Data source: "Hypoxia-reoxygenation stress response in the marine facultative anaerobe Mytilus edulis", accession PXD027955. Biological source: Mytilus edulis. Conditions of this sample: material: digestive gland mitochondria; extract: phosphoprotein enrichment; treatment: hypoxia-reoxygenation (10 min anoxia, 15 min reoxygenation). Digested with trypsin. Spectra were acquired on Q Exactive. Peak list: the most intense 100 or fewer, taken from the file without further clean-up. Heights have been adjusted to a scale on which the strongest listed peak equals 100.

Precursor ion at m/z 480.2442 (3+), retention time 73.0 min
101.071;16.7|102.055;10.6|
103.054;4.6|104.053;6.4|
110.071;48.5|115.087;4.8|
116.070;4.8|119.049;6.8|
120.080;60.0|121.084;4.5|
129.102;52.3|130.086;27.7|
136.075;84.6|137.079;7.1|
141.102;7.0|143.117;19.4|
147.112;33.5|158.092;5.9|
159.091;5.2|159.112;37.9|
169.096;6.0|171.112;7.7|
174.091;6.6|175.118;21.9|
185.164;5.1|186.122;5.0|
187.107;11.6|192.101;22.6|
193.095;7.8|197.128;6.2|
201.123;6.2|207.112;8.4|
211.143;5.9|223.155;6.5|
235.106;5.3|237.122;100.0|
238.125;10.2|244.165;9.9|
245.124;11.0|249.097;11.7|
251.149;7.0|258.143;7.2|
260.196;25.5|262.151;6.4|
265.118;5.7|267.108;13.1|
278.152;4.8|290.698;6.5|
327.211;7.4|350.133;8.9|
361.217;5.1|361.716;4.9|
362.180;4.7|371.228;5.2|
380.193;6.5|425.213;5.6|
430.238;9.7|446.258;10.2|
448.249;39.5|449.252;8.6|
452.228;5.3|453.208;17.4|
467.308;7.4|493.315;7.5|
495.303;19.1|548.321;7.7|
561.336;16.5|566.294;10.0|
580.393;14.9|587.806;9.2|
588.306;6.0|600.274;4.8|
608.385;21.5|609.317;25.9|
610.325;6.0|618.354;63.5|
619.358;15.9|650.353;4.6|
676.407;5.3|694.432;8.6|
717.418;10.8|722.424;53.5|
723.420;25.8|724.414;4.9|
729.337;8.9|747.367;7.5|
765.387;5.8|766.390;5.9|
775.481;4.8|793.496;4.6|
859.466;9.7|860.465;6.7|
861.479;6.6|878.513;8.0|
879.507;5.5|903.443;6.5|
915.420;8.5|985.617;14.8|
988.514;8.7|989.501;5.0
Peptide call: TYSVEHIYGELK
Assignment confidence: 99%
PTMs: none
Calculated monoisotopic mass: 1437.7140 Da
Bond coverage: 7 of 11
Precursor neutral mass: 1437.711 Da
Order not shown by the fragments: T1-Y2, S3-V4, H6-I7, G9-E10
Annotation: 237.122 = a2, 136.075 = immonium Y, 129.102 = y1-H2O, 110.071 = immonium H, 147.112 = y1, 130.086 = y1-NH3, 609.317 = y5, 260.196 = y2, 453.208 = SVEH internal, 102.055 = immonium E, 446.258 = y4, 238.125 = a2 M+1, 430.238 = y7++, 859.466 = y7, 587.806 = y10++, 350.133 = YGE internal, 988.514 = y8, 137.079 = immonium Y M+1, 860.465 = y7 M+1, 380.193 = EHI internal, 610.325 = y5 M+1, 588.306 = y10++ M+1, 265.118 = b2, 371.228 = y3-H2O, 362.180 = EHI-H2O internal